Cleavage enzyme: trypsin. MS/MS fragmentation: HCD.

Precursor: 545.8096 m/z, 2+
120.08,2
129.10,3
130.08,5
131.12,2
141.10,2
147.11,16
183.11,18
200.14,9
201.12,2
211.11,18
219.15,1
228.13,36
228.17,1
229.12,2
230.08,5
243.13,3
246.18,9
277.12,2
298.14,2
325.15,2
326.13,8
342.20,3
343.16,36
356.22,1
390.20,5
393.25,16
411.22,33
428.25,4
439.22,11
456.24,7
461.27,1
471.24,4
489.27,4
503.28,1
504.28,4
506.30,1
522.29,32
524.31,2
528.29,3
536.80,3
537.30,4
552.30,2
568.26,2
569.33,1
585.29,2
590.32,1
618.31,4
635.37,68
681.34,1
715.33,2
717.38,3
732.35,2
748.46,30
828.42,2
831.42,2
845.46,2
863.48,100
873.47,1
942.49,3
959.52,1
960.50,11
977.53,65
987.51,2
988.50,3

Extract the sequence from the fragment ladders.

The precursor at m/z 545.8096, charge 2+, has a neutral mass of 1089.605 Da.

The y-ion series, read from the C-terminus, with a start of 19.018 (water plus a proton):
y1 147.11: +128.09 = K
y2 246.18: +99.07 = V
y3 393.25: +147.07 = F
y4 522.29: +129.04 = E
y5 635.37: +113.08 = L/I
y6 748.46: +113.09 = L/I
y7 863.48: +115.02 = D
y8 977.53: +114.05 = N
Going from the last y ion to the whole peptide (MH+): 113.08 = L/I

b-ion series, N-terminus onward, starting at 1.007 (a proton):
b2 228.13: +227.12 = a gap (could be A + R, or L/I + N, or Q + V, in either order)
b3 343.16: +115.03 = D
b4 456.24: +113.08 = L/I
b5 569.33: +113.09 = L/I

Match: LNDLLEFVK, calculated mass 1089.607 Da. The ladders do not distinguish L from I.

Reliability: 99%
Fragment matches: 120.08 -> imm F, 129.10 -> y1-H2O, 130.08 -> y1-NH3, 147.11 -> y1, 200.14 -> a2, 201.12 -> internal DL-CO, 211.11 -> b2-NH3, 228.13 -> b2, 229.12 -> internal DL, 230.08 -> internal ND, 243.13 -> internal LE, 246.18 -> y2, 277.12 -> internal EF, 325.15 -> b3-H2O, 326.13 -> b3-NH3, 342.20 -> internal DLL, 343.16 -> b3, 356.22 -> internal LLE, 390.20 -> internal LEF, 393.25 -> y3, 428.25 -> a4, 439.22 -> b4-NH3, 456.24 -> b4, 471.24 -> internal DLLE, 489.27 -> y8++, 503.28 -> internal LLEF, 504.28 -> y4-H2O, 522.29 -> y4, 536.80 -> parent-H2O++, 537.30 -> parent-NH3++, 552.30 -> b5-NH3, 569.33 -> b5, 635.37 -> y5, 681.34 -> b6-NH3, 748.46 -> y6, 828.42 -> b7-NH3, 863.48 -> y7, 959.52 -> y8-H2O, 960.50 -> y8-NH3, 977.53 -> y8